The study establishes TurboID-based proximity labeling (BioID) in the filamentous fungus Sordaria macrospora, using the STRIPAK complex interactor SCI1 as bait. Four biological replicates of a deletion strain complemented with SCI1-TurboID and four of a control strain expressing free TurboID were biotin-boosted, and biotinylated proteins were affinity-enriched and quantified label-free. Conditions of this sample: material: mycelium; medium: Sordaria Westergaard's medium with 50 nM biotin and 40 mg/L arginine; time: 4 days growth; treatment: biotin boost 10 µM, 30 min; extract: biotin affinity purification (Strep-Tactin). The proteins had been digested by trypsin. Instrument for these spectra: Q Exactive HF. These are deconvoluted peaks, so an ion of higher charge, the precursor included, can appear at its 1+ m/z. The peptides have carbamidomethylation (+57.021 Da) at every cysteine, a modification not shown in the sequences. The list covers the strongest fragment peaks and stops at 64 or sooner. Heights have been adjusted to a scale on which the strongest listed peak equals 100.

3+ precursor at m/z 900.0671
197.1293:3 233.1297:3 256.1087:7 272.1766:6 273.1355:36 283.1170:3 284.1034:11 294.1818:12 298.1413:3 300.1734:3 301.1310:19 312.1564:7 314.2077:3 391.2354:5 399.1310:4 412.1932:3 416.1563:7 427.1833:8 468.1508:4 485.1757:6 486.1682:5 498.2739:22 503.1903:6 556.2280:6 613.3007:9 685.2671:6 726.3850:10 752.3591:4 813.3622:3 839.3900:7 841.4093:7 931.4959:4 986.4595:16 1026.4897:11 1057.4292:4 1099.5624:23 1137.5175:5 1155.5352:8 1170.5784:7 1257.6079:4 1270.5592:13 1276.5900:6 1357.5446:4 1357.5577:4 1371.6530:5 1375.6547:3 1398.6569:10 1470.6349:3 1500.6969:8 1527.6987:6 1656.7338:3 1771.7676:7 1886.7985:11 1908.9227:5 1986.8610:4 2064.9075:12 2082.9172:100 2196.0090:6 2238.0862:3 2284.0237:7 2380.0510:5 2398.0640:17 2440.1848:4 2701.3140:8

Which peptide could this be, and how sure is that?
NWDSLPVDDEEKDEGQDIN[Deamidated]GFFK (confidence 99%)

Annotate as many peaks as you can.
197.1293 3 internal-PV
233.1297 3 unknown
256.1087 7 unknown
272.1766 6 unknown
273.1355 36 a2
283.1170 3 b2-H2O
284.1034 11 b2-NH3
294.1818 12 y2
298.1413 3 unknown
300.1734 3 unknown
301.1310 19 b2
312.1564 7 internal-PVD
314.2077 3 unknown
391.2354 5 unknown
399.1310 4 b3-NH3
412.1932 3 unknown
416.1563 7 b3
427.1833 8 internal-PVDD
468.1508 4 unknown
485.1757 6 b4-H2O
486.1682 5 b4-NH3
498.2739 22 y4
503.1903 6 b4
556.2280 6 internal-PVDDE
613.3007 9 y5
685.2671 6 internal-PVDDEE
726.3850 10 y6
752.3591 4 unknown
813.3622 3 unknown
839.3900 7 unknown
841.4093 7 y7
931.4959 4 unknown
986.4595 16 unknown
1026.4897 11 y9
1057.4292 4 unknown
1099.5624 23 unknown
1137.5175 5 y10-H2O
1155.5352 8 y10
1170.5784 7 unknown
1257.6079 4 unknown
1270.5592 13 y11
1276.5900 6 unknown
1357.5446 4 unknown
1357.5577 4 unknown
1371.6530 5 unknown
1375.6547 3 unknown
1398.6569 10 y12
1470.6349 3 unknown
1500.6969 8 unknown
1527.6987 6 y13
1656.7338 3 y14
1771.7676 7 y15
1886.7985 11 y16
1908.9227 5 unknown
1986.8610 4 unknown
2064.9075 12 y18-H2O
2082.9172 100 y18
2196.0090 6 y19
2238.0862 3 unknown
2284.0237 7 unknown
2380.0510 5 y21-H2O
2398.0640 17 y21
2440.1848 4 unknown
2701.3140 8 unknown

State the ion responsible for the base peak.
Identity of m/z 2082.9172: y18 - the last 18 residues (PVDDEEKDEGQDINGFFK), charge 1+.

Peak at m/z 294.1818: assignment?
The peak at m/z 294.1818 is assigned to y2, which represents the last 2 residues (FK), charge 1+.